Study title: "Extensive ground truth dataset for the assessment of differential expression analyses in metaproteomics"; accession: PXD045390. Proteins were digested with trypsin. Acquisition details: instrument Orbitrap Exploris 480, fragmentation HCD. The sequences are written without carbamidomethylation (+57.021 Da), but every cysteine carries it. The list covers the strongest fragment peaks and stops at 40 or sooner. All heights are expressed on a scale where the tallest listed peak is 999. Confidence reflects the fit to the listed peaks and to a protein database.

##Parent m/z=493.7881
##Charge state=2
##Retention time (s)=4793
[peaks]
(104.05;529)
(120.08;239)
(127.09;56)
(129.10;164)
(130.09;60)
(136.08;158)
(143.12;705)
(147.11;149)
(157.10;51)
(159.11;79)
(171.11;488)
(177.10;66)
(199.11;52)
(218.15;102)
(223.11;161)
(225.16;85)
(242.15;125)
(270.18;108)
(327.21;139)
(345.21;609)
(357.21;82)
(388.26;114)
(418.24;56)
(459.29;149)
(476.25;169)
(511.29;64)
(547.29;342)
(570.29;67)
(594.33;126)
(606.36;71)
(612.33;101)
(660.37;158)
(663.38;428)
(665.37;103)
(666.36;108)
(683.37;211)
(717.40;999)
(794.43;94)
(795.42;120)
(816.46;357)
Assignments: 717.40 -> y7 | 143.12 -> a2 | 345.21 -> y3 | 104.05 -> M immonium | 171.11 -> b2 | 816.46 -> y8 | 547.29 -> y5 | 476.25 -> y4 | 129.10 -> y1-H2O | 660.37 -> y6 | 147.11 -> y1 | 327.21 -> b4 | 242.15 -> internal GIA | 270.18 -> b3 | 130.09 -> y1-NH3 | 199.11 -> internal PT | 157.10 -> internal VG
Possible identities:
#1 GLVGIAMPTK [99%]
Chemical formula: C44H79N11O12S
Calculated monoisotopic mass: 985.5630 Da
Error: -1.4 ppm
Bonds covered: 7 of 9
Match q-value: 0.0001
Observed mass: 985.562 Da
Stretches of unproven order: G1-L2, P8-T9
Further peaks fit a co-eluting peptide: KDIPGTAMGFAGLAK (3+), giving 218.15 -> y2 | 357.21 -> b3 | 388.26 -> y4 | 459.29 -> y5 | 511.29 -> b5 | 612.33 -> b6 | 663.38 -> y7 | 683.37 -> b7 | 794.43 -> y8